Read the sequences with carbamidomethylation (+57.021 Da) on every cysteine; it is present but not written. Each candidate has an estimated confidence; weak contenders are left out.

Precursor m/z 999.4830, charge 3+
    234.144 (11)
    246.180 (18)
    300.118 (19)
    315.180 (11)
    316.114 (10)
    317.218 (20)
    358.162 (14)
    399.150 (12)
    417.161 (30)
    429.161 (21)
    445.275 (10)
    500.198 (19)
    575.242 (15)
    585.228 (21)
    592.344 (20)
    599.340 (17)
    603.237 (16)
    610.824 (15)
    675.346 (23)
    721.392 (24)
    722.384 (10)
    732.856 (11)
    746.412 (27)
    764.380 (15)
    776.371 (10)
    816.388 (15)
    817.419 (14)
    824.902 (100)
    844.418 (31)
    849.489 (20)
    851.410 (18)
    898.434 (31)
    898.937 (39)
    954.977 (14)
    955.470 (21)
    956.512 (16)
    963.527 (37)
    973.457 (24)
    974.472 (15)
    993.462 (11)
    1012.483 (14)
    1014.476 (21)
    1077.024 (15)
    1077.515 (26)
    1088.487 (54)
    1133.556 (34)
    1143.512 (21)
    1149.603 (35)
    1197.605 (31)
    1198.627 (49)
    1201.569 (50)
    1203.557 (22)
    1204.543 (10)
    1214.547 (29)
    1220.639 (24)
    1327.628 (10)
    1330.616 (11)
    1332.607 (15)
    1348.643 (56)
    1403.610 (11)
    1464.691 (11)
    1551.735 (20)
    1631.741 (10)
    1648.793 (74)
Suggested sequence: AEDTWKLEDIFPSDEAWNKEFQAVK
How sure: very high
Alternative assignments: none
PTMs: none | Molecular formula: C137H198N32O44 | Monoisotopic mass: 2995.4240 Da | Mass error: +1.1 ppm | Explained intensity: 73% | Bond coverage: 21 of 24 | Protein match: Oligopeptidase F (BATR1942_03410, A0ABM5LV82) | Taxon: Bacillus atrophaeus
Identified fragments:
246.180	y2
300.118	int. PSD
315.180	int. WK
316.114	b3
317.218	y3
358.162	int. LED
399.150	b4-H2O
417.161	b4
429.161	int. PSDE
445.275	y4
500.198	int. PSDEA
575.242	a5
585.228	b5-H2O
592.344	y5
603.237	b5
610.824	y10 2+
675.346	y11 2+
721.392	y6
732.856	y12 2+
776.371	y13 2+
816.388	y14-NH3 2+
824.902	y14 2+
844.418	b7
849.489	y7
898.434	y15 2+
898.937	y15 2+ M+1
954.977	y16 2+
963.527	y8
973.457	b8
1012.483	y17 2+
1077.024	y18 2+
1088.487	b9
1133.556	y19 2+
1149.603	y9
1197.605	y20 2+
1201.569	b10
1220.639	y10
1330.616	b11-H2O
1348.643	b11
1464.691	y12
1551.735	y13
1648.793	y14

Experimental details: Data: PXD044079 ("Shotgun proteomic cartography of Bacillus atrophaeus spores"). Sample origin: Bacillus atrophaeus ATCC 9372. Sample details: strain: ATCC 9372; material: spores; extract: SDS-PAGE single band, trypsin digest. The proteins underwent trypsin digestion. Mass spectrometer: Q Exactive HF.